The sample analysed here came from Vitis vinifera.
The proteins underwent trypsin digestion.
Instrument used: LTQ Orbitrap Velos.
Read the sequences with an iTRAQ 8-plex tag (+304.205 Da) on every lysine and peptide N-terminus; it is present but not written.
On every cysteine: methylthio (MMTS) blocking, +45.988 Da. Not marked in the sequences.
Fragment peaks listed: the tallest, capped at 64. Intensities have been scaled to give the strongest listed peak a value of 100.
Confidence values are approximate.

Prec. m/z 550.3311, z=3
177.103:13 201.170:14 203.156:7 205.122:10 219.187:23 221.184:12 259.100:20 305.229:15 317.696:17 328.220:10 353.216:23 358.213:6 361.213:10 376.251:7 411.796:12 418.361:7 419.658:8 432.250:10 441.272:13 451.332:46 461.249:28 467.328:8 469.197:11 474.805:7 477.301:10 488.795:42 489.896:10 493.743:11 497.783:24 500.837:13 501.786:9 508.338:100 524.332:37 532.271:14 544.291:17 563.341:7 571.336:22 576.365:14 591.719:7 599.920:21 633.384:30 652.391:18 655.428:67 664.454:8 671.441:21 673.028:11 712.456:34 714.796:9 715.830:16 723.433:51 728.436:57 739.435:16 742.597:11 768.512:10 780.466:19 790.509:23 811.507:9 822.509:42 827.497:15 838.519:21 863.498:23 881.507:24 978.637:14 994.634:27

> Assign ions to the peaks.
451.332: y1, 508.338: y2, 655.428: y3, 328.220: y3(2+), 768.512: y4, 376.251: b1, 477.301: b2, 576.365: b3, 633.384: b4, 780.466: b5, 881.507: b6, 994.634: b7, 863.498: b6-18

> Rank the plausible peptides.
ATVGFTLFGK (confidence 99%)

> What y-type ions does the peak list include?
y1, y2, y3 and y4.